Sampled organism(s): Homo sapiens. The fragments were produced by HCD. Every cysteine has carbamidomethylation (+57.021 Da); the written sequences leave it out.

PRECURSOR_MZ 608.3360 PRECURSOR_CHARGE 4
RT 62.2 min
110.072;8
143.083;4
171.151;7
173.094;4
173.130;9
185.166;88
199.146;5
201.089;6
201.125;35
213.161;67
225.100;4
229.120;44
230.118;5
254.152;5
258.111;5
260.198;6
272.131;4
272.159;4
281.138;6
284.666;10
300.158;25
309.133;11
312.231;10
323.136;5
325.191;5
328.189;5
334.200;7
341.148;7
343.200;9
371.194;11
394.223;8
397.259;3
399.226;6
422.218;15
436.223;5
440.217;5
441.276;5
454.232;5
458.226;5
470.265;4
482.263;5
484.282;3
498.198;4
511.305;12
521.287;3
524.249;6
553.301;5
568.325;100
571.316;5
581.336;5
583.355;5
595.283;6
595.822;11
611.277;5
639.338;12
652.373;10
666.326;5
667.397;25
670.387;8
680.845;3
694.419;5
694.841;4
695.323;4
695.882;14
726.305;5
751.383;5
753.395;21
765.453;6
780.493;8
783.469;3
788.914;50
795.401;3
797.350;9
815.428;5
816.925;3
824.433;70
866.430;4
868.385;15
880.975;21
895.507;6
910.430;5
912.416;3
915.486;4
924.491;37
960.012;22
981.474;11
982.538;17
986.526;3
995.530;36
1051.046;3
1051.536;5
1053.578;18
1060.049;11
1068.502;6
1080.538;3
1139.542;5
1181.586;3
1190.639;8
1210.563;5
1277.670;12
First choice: IVVEAASLAADISHASDLVGGGHIK (high)
Formula: C106H176N30O35; Theoretical neutral mass: 2429.2914 Da; Intensity explained: 79%; Bonds covered: 20 of 24; Organism: Homo sapiens
Assigned peaks: 110.072: H immonium, 143.083: int AA, 171.151: int VV-CO, 173.094: int EA-CO, 173.130: int SL-CO, 185.166: a2, 199.146: int VV, 201.089: int EA, 201.125: int SL, 213.161: b2, 225.100: int SH, 229.120: int VE, 258.111: int AAD, 260.198: y2, 284.666: y6++, 300.158: int VEA, 309.133: int GGGH, 312.231: b3, 328.189: int VVE, 334.200: y7++, 343.200: int AASL, 371.194: int VEAA, 397.259: y3, 399.226: int VVEA, 441.276: b4, 511.305: y5, 568.325: y6, 583.355: b6, 595.822: y12++, 639.338: y13++, 652.373: b7-H2O, 667.397: y7, 670.387: b7, 695.882: y14++, 753.395: y15++, 765.453: b8-H2O, 783.469: b8, 788.914: y16++, 815.428: y17-H2O++, 816.925: b17-H2O++, 824.433: y17++, 880.975: y18++, 895.507: y9, 915.486: y19-H2O++, 924.491: y19++, 960.012: y20++, 982.538: y10, 986.526: y21-H2O++, 995.530: y21++, 1051.046: y22-H2O++, 1051.536: y22-NH3++, 1053.578: y11, 1060.049: y22++, 1190.639: y12, 1277.670: y13